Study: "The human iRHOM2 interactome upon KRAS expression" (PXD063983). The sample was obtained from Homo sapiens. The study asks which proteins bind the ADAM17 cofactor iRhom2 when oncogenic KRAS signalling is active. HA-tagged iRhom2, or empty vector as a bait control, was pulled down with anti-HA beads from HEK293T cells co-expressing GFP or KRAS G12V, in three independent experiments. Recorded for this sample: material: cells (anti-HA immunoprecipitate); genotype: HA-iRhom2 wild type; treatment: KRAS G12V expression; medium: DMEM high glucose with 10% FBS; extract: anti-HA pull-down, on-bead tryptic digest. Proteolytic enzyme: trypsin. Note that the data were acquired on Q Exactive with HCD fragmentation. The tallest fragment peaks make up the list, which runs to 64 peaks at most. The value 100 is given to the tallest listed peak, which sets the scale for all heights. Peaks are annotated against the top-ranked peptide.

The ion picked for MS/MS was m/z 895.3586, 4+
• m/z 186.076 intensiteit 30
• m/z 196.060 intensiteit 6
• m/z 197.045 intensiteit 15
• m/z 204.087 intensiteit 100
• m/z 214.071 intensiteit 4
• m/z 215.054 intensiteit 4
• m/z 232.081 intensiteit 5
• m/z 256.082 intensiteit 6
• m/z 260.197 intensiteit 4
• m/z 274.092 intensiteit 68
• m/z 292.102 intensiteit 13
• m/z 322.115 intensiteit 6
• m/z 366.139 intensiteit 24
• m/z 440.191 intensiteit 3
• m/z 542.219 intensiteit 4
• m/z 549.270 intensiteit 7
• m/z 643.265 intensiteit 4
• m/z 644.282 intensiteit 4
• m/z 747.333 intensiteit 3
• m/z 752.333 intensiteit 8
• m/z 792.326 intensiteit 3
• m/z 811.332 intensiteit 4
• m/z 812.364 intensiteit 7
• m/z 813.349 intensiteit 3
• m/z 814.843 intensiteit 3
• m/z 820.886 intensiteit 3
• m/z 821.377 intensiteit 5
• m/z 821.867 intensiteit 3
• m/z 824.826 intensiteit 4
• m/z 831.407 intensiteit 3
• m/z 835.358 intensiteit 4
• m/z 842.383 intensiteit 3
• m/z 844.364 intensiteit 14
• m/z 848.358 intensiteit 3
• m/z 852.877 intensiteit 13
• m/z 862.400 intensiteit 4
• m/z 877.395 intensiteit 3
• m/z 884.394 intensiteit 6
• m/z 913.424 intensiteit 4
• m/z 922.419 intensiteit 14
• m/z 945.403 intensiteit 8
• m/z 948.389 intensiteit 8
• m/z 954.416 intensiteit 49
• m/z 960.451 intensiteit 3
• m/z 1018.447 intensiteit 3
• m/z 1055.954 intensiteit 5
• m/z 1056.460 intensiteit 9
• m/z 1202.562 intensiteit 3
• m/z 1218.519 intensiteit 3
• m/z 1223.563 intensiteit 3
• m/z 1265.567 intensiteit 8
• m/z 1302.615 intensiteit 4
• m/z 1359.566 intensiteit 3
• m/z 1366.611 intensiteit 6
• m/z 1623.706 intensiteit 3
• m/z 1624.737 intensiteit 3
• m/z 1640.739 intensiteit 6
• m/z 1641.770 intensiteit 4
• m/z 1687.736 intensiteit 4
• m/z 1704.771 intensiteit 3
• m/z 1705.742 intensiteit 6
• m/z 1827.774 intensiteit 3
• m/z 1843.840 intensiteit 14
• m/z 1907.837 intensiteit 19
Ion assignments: 204.09 [HexNAc oxonium] | 274.09 [NeuAc-H2O oxonium] | 954.42 [Y1(2+)] | 186.08 [HexNAc-H2O oxonium] | 366.14 [HexHexNAc oxonium] | 1907.84 [Y1] | 292.10 [NeuAc oxonium] | 852.88 [Y0(2+)] | 1056.46 [Y2(2+) isotope] | 752.33 [y12(2+)] | 948.39 [y7] | 1265.57 [y10] | 549.27 [y4] | 1366.61 [y11] | 884.39 [y7-CH4SO] | 322.12 [b3-NH3] | 1055.95 [Y2(2+)] | 1302.62 [y11-CH4SO] | 260.20 [y2] | 644.28 [b6] | 811.33 [y6] | 877.40 [b8-NH3] | 440.19 [b4] | 747.33 [y6-CH4SO]
Top hit: SN[Glycan:HexNAc3Hex6NeuAc1]HTGFLHM[Oxidation]DC[Carbamidomethyl]EIK isolated at M+1 [strong]
Modifications: an N-glycan of composition HexNAc3Hex6NeuAc1 on N2, oxidation on M9 and carbamidomethylation on C11
Calculated monoisotopic mass: 3576.3901 Da
Explained intensity: 67%
Bond coverage: 8 of 13
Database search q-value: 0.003
Stretches of unproven order: S1-N2, G5-F6, M9-D10, C11-E12, I13-K14